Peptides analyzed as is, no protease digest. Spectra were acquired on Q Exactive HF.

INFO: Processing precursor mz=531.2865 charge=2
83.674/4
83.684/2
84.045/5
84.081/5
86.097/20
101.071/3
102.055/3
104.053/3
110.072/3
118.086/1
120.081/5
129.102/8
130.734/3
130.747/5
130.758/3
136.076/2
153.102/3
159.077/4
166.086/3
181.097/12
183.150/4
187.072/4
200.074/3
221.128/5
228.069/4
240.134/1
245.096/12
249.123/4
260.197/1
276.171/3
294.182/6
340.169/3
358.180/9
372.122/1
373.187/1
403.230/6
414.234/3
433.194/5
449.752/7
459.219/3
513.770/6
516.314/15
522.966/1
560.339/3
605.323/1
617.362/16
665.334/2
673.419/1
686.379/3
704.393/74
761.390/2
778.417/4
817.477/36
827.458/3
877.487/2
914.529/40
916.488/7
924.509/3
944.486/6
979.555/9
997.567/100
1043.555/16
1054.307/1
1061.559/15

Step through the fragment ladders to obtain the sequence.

Charge 2+ and m/z 531.2865 put the neutral mass of the precursor at 1060.558 Da.

y series, read from the C-terminus, starting from water plus a proton (19.018):
y1 118.086: +99.068 = V
y3 403.230: +285.144 = possibly E + R, or V + W
y4 516.314: +113.084 = L/I
y5 617.362: +101.048 = T
y6 704.393: +87.031 = S
y7 817.477: +113.084 = L/I
y8 914.529: +97.052 = P
Last y ion to whole peptide (MH+): 147.04 = M(+15.99)

b ions: N-terminus first, starting mass one proton (1.007):
b2 245.096: +244.089 = possibly D + E, or M(+15.99) + P
b3 358.180: +113.084 = L/I
b? 944.486: +586.306 = an open gap
(MH+ - H2O) less the final b ion: 99.07 = V

Result: M[Oxidation]PLSTL[285.144]V, incomplete where a mass is shown. Leu and Ile weigh the same, so both are written L.

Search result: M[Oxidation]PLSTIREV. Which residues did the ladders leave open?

285.144: RE, 285.144 by calculation
The peptide's calculated mass is 1060.559 Da.

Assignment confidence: almost certain, 99%
Fragment matches:
- y1, 118.086
- y3, 403.230
- y4, 516.314
- y5, 617.362
- y6, 704.393
- y7, 817.477
- y8, 914.529
- b2, 245.096
- b3, 358.180
- b8, 944.486
- y6-H2O, 686.379
- b2-CH4SO, 181.097
- b3-CH4SO, 294.182
- b3-H2O, 340.169
- a8, 916.488
- p, 1061.559
- imm(E-H2O), 84.045
- imm(L/I), 86.097
- imm(E), 102.055
- imm(M), 104.053